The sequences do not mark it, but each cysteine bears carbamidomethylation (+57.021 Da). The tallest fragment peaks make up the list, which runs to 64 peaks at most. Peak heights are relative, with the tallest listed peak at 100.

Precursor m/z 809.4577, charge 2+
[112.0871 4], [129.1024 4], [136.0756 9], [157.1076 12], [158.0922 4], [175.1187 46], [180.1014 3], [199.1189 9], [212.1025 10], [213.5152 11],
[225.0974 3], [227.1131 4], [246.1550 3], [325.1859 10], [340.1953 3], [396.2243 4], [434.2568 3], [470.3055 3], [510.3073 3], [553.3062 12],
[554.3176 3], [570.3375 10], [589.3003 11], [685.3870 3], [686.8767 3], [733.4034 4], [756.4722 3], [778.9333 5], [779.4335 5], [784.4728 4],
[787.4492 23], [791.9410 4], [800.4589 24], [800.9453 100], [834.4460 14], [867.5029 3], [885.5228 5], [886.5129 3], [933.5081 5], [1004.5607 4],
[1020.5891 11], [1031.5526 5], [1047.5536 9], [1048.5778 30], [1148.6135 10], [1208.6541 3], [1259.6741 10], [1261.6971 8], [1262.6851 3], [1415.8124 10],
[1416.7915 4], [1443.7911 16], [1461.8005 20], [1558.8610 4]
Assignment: RSILTNVTYPNLAR (99%)
Mods: none
Calculated monoisotopic mass: 1616.8998 Da
Precursor neutral mass: 1616.901 Da
Residues the ladder does not order: S2-I3, P10-N11
Fragment matches: 112.0871 -> imm R-NH3; 136.0756 -> imm Y; 157.1076 -> y1-H2O+; 158.0922 -> y1-NH3+; 175.1187 -> y1+; 212.1025 -> int(PN); 227.1131 -> b2-NH3+; 246.1550 -> y2+; 325.1859 -> int(PNL); 340.1953 -> b3-NH3+; 396.2243 -> int(PNLA); 434.2568 -> b8-H2O++; 470.3055 -> b4+; 553.3062 -> y5-NH3+; 570.3375 -> y5+; 685.3870 -> b6+; 686.8767 -> b12++; 733.4034 -> y6+; 756.4722 -> a7+; 784.4728 -> b7+; 800.4589 -> p-H2O++; 800.9453 -> p-NH3++; 834.4460 -> y7+; 867.5029 -> b8-H2O+; 885.5228 -> b8+; 933.5081 -> y8+; 1020.5891 -> a9+; 1031.5526 -> b9-NH3+; 1047.5536 -> y9+; 1048.5778 -> b9+; 1148.6135 -> y10+; 1259.6741 -> b11+; 1261.6971 -> y11+; 1443.7911 -> b13+; 1461.8005 -> y13+

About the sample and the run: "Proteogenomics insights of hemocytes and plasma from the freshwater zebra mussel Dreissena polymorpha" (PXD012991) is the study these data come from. Taxon: Dreissena polymorpha. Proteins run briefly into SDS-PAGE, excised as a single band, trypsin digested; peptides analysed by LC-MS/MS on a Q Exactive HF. Proteolysis: trypsin.